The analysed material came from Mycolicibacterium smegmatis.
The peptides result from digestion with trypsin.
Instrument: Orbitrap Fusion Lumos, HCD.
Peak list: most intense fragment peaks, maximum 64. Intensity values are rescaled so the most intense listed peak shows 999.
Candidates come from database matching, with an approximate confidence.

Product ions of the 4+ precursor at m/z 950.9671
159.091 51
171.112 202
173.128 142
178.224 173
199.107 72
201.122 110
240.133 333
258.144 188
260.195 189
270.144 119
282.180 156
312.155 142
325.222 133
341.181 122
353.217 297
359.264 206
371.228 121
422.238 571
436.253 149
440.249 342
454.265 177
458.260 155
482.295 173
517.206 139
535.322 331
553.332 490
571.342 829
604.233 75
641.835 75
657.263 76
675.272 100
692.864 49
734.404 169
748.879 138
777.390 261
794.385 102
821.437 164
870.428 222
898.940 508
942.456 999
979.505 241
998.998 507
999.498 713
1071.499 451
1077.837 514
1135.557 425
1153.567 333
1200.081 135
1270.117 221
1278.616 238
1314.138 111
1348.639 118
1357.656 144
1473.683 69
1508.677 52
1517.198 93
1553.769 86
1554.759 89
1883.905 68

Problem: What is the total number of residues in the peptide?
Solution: The peptide is 37 residues long.

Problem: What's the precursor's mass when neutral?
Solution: In daltons, 3799.839, from (m/z − 1.00728) × 4.

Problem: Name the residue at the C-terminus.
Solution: K = lysine.

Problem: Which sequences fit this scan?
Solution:
1) VASISLPTSC(cam)ASAGTQC(cam)LISGWGNTKSSGTSYPDVLK (99%)

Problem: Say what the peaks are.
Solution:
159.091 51 immonium W
171.112 202 b2
173.128 142 SI-CO internal
178.224 173 n/a
199.107 72 PT internal
201.122 110 SI internal
240.133 333 b3-H2O
258.144 188 b3
260.195 189 y2
270.144 119 n/a
282.180 156 n/a
312.155 142 PDV internal
325.222 133 n/a
341.181 122 n/a
353.217 297 b4-H2O
359.264 206 y3
371.228 121 b4
422.238 571 n/a
436.253 149 n/a
440.249 342 b5-H2O
454.265 177 n/a
458.260 155 b5
482.295 173 n/a
517.206 139 PTSC(cam)A internal
535.322 331 n/a
553.332 490 b6-H2O
571.342 829 b6
604.233 75 PTSC(cam)AS internal
641.835 75 n/a
657.263 76 n/a
675.272 100 n/a
692.864 49 n/a
734.404 169 y6
748.879 138 y14²⁺
777.390 261 y15²⁺
794.385 102 n/a
821.437 164 y7
870.428 222 y16²⁺
898.940 508 y17²⁺
942.456 999 y18²⁺
979.505 241 y9
998.998 507 y19²⁺
999.498 713 y19²⁺ M+1
1071.499 451 n/a
1077.837 514 n/a
1135.557 425 y21²⁺
1153.567 333 y11
1200.081 135 n/a
1270.117 221 n/a
1278.616 238 y24²⁺
1314.138 111 y25²⁺
1348.639 118 y26-H2O²⁺
1357.656 144 y26²⁺
1473.683 69 n/a
1508.677 52 n/a
1517.198 93 n/a
1553.769 86 y15
1554.759 89 y15 M+1
1883.905 68 y18